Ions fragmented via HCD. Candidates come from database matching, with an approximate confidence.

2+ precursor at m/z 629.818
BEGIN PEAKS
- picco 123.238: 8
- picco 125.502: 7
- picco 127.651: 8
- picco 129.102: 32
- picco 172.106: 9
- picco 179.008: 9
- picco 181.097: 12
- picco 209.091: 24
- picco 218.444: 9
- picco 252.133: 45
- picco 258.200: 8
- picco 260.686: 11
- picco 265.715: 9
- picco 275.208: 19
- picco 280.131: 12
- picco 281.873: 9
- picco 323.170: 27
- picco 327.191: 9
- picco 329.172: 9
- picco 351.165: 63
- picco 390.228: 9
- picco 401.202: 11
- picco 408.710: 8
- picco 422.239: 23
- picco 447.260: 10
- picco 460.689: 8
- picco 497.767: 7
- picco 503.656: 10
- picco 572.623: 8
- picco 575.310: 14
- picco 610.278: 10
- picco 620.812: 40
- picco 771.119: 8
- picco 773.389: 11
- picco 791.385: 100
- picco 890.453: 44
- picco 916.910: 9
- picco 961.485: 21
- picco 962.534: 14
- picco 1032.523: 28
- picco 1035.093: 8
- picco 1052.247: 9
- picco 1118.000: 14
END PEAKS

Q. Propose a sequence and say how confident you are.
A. {"EPAAVSEQGDKK": "secure"}

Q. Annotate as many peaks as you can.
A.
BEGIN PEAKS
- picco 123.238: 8 none
- picco 125.502: 7 none
- picco 127.651: 8 none
- picco 129.102: 32 y1-H2O
- picco 172.106: 9 none
- picco 179.008: 9 none
- picco 181.097: 12 none
- picco 209.091: 24 b2-H2O
- picco 218.444: 9 none
- picco 252.133: 45 none
- picco 258.200: 8 none
- picco 260.686: 11 none
- picco 265.715: 9 none
- picco 275.208: 19 y2
- picco 280.131: 12 b3-H2O
- picco 281.873: 9 none
- picco 323.170: 27 none
- picco 327.191: 9 none
- picco 329.172: 9 none
- picco 351.165: 63 b4-H2O
- picco 390.228: 9 y3
- picco 401.202: 11 none
- picco 408.710: 8 none
- picco 422.239: 23 none
- picco 447.260: 10 y4
- picco 460.689: 8 none
- picco 497.767: 7 none
- picco 503.656: 10 none
- picco 572.623: 8 none
- picco 575.310: 14 y5
- picco 610.278: 10 none
- picco 620.812: 40 prec-H2O++
- picco 771.119: 8 none
- picco 773.389: 11 none
- picco 791.385: 100 y7
- picco 890.453: 44 y8
- picco 916.910: 9 none
- picco 961.485: 21 y9
- picco 962.534: 14 none
- picco 1032.523: 28 y10
- picco 1035.093: 8 none
- picco 1052.247: 9 none
- picco 1118.000: 14 none
END PEAKS

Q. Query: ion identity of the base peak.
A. For m/z 791.385, the assignment is y7: the last 7 residues (SEQGDKK), charge 1+.

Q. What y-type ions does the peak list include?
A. y2, y3, y4, y5, y7, y8, y9 and y10.